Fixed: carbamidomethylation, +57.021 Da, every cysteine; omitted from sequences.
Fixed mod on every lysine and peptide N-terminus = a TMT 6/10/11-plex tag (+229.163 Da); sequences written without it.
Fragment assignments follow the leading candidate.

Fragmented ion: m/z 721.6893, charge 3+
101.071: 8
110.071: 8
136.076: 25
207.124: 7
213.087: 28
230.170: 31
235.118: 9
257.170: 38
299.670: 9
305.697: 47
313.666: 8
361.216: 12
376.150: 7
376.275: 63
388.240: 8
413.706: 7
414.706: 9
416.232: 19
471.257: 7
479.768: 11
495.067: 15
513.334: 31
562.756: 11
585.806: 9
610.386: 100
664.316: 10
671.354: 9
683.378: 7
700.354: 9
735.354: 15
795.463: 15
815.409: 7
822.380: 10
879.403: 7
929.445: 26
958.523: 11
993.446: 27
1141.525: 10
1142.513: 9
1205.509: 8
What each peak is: 376.275 (y1 +K); 513.334 (y2 +H); 257.170 (y2^2); 610.386 (y3 +P); 305.697 (y3^2); 795.463 (y5 +GQ); 958.523 (y6 +Y); 479.768 (y6^2); 585.806 (y8^2 +PD); 416.232 (b2 +AD); 664.316 (b4 +M(ox)T); 735.354 (b5 +A); 822.380 (b6 +S); 879.403 (b7 +G); 993.446 (b8 +N); 361.216 (y4-NH3^2); 471.257 (y6-NH3^2); 671.354 (b5-CH4SO); 815.409 (b7-CH4SO); 929.445 (b8-CH4SO); 1141.525 (b10-CH4SO); 388.240 (a2); 700.354 (prec-CH4SO^3); 207.124 (int. PH-CO); 213.087 (int. PD); 235.118 (int. PH); 376.150 (int. PDY); 101.071 (imm(Q)); 110.071 (imm(H)); 136.076 (imm(Y)); 230.170 (cleaved tag)
Possible peptides:
1. ADM(ox)TASGNPDYGQPHK (near certain)
PTMs: oxidation on M3; Chemical formula: C86[13C]8H145N23[15N]2O31S; Precursor mass error: -0.3 ppm; Bonds covered: 11 of 15; Measured neutral mass: 2162.046 Da; Order not shown by the fragments: A1-D2, M3-T4, P9-D10, G12-Q13

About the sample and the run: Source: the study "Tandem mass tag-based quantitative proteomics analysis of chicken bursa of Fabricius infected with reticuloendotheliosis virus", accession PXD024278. organism=Gallus gallus. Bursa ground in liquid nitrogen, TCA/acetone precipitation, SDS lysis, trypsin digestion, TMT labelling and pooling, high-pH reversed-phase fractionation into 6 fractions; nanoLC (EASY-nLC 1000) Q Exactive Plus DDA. Experimental condition: strain: specific-pathogen-free chicken; material: bursa of Fabricius; fraction: 5. The proteins had been digested by trypsin. Fragmentation by HCD; spectra measured on Q Exactive Plus.